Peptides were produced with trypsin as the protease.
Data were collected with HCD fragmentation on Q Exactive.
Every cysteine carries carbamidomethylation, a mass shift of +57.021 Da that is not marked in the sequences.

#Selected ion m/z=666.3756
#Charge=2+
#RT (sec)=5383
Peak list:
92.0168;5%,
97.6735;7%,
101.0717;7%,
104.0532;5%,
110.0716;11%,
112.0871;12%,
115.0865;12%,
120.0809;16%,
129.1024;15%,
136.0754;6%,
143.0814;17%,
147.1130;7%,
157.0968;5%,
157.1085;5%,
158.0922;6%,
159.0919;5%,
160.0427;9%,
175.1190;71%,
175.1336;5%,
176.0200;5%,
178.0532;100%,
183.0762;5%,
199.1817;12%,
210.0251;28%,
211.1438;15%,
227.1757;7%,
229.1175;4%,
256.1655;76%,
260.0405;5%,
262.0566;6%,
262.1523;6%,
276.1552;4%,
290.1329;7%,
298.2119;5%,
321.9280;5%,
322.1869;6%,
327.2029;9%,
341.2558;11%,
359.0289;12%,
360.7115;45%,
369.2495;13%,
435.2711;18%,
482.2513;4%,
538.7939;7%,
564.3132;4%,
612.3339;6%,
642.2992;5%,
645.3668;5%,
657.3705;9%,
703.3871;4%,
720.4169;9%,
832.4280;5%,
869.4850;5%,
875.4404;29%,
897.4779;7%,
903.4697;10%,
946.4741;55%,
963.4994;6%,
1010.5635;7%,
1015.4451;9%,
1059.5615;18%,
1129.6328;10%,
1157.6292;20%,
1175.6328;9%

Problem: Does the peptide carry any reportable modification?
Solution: No reportable modification.

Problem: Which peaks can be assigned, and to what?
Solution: {"y1 +R": 175.1190, "y2 +F": 322.1869, "y3 +L": 435.2711, "y4 +E": 564.3132, "y5 +R": 720.4169, "y8 +AGD": 963.4994, "y8++": 482.2513, "y9++ +I": 538.7939, "b2 +AA": 143.0814, "b3 +L": 256.1655, "b4 +I": 369.2495, "b7 +AGD": 612.3339, "b9 +RE": 897.4779, "b10 +L": 1010.5635, "b11 +F": 1157.6292, "y1-H2O": 157.1085, "y1-NH3": 158.0922, "y5-NH3": 703.3871, "y7-NH3": 875.4404, "y8-NH3": 946.4741, "y9-NH3": 1059.5615, "a2": 115.0865, "a4": 341.2558, "a9": 869.4850, "a11": 1129.6328, "precursor-H2O++": 657.3705, "internal LI-CO": 199.1817, "internal LI": 227.1757, "internal ALI": 298.2119, "imm R-NH3": 112.0871, "imm F": 120.0809}

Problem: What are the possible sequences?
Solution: AALIAGDRELFR, confident